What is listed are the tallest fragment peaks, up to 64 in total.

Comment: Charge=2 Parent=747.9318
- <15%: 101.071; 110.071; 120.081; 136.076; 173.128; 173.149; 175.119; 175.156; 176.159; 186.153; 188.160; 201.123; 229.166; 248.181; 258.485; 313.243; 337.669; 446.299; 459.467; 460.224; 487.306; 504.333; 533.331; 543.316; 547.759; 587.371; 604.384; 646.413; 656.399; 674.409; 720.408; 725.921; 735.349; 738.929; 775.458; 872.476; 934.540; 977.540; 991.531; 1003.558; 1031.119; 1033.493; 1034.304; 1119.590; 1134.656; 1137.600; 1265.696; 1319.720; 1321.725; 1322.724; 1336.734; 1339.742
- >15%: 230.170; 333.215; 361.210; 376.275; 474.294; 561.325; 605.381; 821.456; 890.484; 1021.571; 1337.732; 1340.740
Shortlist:
1) (+229.16)-MISLTDTQK(+229.16), secure
Molecular formula: C59[13C]8H117N13[15N]2O20S
Theoretical neutral mass: 1493.8529 Da
Backbone bonds with an ion: 8 of 8
From protein: Vesicle transport protein GOT1B (Golt1b, Q9CR60)
Position in protein: 1-9
Species: Mus musculus
Annotation:
101.07 → Imm-Q
173.13 → internal IS-CO
201.12 → internal IS
230.17 → intact tag
333.22 → a1
361.21 → b1
376.28 → y1
446.30 → a2
474.29 → b2
487.31 → y2-NH3
504.33 → y2
533.33 → a3
543.32 → b3-H2O
561.33 → b3
587.37 → y3-H2O
605.38 → y3
646.41 → a4
656.40 → b4-H2O
674.41 → b4
720.41 → y4
738.93 → prec-H2O++
775.46 → b5
821.46 → y5
872.48 → b6-H2O
890.48 → b6
934.54 → y6
991.53 → b7
1003.56 → y7-H2O
1021.57 → y7
1119.59 → b8
1134.66 → y8

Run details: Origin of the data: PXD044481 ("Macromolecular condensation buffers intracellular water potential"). The material is from Mus musculus. Sample details: material: primary lung fibroblasts; tmt channels: control, hypoosmotic, hyperosmotic, low temperature, high temperature (duplicates) mixed in one run. Protease for the digest: trypsin. Note that the data were acquired on Q Exactive with HCD fragmentation.